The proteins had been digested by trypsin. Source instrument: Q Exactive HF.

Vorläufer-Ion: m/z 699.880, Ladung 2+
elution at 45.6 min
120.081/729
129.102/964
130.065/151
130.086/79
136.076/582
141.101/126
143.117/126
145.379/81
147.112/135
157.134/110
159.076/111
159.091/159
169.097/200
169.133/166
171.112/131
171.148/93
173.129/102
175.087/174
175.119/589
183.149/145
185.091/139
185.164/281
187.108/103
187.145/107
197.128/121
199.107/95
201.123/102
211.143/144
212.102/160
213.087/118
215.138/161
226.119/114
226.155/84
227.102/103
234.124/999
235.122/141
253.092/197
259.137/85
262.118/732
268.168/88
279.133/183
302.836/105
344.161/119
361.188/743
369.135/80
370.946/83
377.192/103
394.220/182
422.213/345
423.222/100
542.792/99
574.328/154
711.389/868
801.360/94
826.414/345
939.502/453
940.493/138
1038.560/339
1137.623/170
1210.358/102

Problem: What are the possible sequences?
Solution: NFVVIDHGQTLR
How sure: high

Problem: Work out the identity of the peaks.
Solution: 234.12 a2, 711.39 y6, 361.19 b3, 262.12 b2, 120.08 F immonium, 175.12 y1, 939.50 y8, 826.41 y7, 1038.56 y9, 253.09 int. DH, 1137.62 y10, 215.14 int. TL, 574.33 y5, 197.13 int. TL-H2O, 344.16 b3-NH3, 187.15 int. TL-CO

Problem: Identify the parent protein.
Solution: Tripeptidyl-peptidase sed3 (sed3, Q70GH4, Aspergillus fumigatus), residues 483 to 494; the same sequence is also encoded elsewhere (other genes: 3).

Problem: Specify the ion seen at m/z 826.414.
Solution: The m/z 826.414 peak is y7, meaning the last 7 residues (DHGQTLR), charge 1+.